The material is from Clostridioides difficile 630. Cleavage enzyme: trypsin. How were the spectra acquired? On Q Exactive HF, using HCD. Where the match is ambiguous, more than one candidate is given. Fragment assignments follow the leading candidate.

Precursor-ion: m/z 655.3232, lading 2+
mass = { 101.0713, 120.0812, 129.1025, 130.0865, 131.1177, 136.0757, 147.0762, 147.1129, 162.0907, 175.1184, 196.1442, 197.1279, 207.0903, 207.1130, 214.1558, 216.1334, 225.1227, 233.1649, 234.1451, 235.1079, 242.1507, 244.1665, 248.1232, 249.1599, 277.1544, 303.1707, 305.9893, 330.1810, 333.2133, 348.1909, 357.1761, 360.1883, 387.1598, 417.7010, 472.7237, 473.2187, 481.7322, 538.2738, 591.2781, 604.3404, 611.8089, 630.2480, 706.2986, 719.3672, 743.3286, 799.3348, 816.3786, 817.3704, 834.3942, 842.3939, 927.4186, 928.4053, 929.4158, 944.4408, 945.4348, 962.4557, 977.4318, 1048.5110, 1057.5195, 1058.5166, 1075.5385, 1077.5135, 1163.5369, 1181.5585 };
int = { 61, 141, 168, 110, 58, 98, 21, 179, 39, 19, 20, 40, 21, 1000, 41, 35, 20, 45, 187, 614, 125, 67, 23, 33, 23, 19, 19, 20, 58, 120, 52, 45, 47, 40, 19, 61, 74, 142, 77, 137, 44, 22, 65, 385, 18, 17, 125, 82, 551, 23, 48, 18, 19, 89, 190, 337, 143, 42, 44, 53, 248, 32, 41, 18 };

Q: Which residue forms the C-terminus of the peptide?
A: K = lysine.

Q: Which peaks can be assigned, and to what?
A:
Q immonium 101.07
F immonium 120.08
y1-H2O 129.10
y1-NH3 130.09
y1 147.11
a2 207.11
int. LQ-CO 214.16
y2-H2O 216.13
y2 234.15
b2 235.11
int. LQ 242.15
b3-H2O 330.18
y3 333.21
b3 348.19
int. LQN[Deamidated] 357.18
y6(2+) 360.19
int. N[Deamidated]DR 387.16
y7(2+) 417.70
y8-H2O(2+) 472.72
y8-NH3(2+) 473.22
y8(2+) 481.73
y9(2+) 538.27
b5 591.28
y5 604.34
y10(2+) 611.81
b6 706.30
y6 719.37
y7-H2O 816.38
y7-NH3 817.37
y7 834.39
y8-H2O 944.44
y8-NH3 945.43
y8 962.46
b8 977.43
y9-H2O 1057.52
y9-NH3 1058.52
y9 1075.54
b10 1163.54

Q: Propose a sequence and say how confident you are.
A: SFLQN[Deamidated]DRDVSK, probability 99%

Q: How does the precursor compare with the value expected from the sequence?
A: The error is +0.7 ppm, given a calculated m/z of 655.3228.

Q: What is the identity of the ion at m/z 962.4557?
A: The ion observed at m/z 962.4557 is y8. It represents the last 8 residues (QNDRDVSK), charge 1+.

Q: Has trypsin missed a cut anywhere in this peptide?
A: Cleavage did not occur after R7; the total is 1.